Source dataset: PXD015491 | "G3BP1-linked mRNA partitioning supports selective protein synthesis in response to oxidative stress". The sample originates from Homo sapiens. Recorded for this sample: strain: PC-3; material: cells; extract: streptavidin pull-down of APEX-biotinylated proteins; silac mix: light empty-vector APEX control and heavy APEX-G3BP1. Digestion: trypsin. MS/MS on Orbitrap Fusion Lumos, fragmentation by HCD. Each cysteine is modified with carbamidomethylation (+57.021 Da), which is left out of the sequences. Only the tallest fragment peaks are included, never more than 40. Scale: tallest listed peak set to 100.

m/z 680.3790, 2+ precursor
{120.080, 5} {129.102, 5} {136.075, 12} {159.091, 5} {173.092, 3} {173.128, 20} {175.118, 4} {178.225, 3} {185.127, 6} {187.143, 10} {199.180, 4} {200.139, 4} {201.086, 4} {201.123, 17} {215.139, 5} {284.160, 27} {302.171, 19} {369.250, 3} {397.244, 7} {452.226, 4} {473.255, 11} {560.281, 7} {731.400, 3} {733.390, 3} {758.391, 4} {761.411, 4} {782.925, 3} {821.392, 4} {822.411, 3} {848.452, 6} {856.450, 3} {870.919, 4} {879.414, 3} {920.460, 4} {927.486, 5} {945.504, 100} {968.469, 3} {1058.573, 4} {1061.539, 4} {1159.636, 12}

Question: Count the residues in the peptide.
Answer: It contains 13 residues.

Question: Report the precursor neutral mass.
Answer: 1358.743 Da, from (m/z − 1.00728) × 2.

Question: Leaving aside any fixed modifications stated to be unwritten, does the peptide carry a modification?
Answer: Yes. On the peptide: a heavy SILAC label on R13.

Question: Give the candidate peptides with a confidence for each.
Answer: TVTIPSGSTLAFR(+10.01)
Conf.: 0.99

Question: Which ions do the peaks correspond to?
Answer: imm(F) at 120.080, a2 at 173.128, y1 at 185.127, internal TI-CO at 187.143, b2 at 201.123, internal TI at 215.139, b3-H2O at 284.160, b3 at 302.171, b4-H2O at 397.244, y9(2+) at 473.255, y7 at 761.411, y8 at 848.452, y9-H2O at 927.486, y9 at 945.504, y10 at 1058.573, y11 at 1159.636

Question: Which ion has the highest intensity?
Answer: m/z: 945.504 | Ion: y9 | Description: the last 9 residues (PSGSTLAFR), charge 1+

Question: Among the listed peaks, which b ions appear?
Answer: b2 and b3.

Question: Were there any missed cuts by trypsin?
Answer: There are none.

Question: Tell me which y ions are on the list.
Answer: y1, y7, y8, y9, y10 and y11.